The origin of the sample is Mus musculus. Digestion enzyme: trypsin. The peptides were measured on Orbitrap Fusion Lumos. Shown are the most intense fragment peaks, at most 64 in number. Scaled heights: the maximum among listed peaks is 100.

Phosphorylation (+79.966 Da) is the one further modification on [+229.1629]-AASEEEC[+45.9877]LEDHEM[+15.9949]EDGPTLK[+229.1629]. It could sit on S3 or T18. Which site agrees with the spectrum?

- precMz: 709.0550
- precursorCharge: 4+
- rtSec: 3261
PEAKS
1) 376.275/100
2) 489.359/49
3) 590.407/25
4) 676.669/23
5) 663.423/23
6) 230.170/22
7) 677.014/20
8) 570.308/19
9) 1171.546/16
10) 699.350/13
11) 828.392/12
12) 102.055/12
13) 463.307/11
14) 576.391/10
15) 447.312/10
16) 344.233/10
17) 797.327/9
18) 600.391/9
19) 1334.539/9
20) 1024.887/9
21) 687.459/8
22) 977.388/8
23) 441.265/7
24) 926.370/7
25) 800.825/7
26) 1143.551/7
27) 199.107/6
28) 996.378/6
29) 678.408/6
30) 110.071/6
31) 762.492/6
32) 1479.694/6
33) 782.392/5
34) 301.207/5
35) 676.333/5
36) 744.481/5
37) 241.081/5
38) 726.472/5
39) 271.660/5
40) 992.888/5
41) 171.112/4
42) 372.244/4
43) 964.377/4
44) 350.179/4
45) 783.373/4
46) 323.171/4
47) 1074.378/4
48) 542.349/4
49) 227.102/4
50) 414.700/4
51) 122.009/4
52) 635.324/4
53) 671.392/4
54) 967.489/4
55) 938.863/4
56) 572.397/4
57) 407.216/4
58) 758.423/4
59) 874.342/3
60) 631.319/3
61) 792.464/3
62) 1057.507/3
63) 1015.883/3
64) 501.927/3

Placement on S3 fits y4++ at 344.233, y3 at 590.407 and b5 at 797.327; placement on T18 does not. The peptide is [+229.1629]-AAS[+79.9663]EEEC[+45.9877]LEDHEM[+15.9949]EDGPTLK[+229.1629]; the site is S3.

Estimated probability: 0.98
Matched peaks: 102.06: imm. E, 110.07: imm. H, 171.11: internal PT-CO, 199.11: internal PT, 230.17: tag ion, 301.21: b1, 344.23: y4++, 372.24: b2, 376.28: y1, 441.27: b3-H3PO4, 489.36: y2, 570.31: b4-H3PO4, 572.40: y3-H2O, 590.41: y3, 687.46: y4, 699.35: b5-H3PO4, 726.47: y5-H2O, 744.48: y5, 797.33: b5, 800.83: b12-H3PO4++, 828.39: b6-H3PO4, 874.34: b13-H3PO4++, 926.37: b6, 938.86: b14-H3PO4++, 977.39: b7-H3PO4, 996.38: b15-H3PO4++, 1024.89: b16-H3PO4++, 1334.54: b10-H3PO4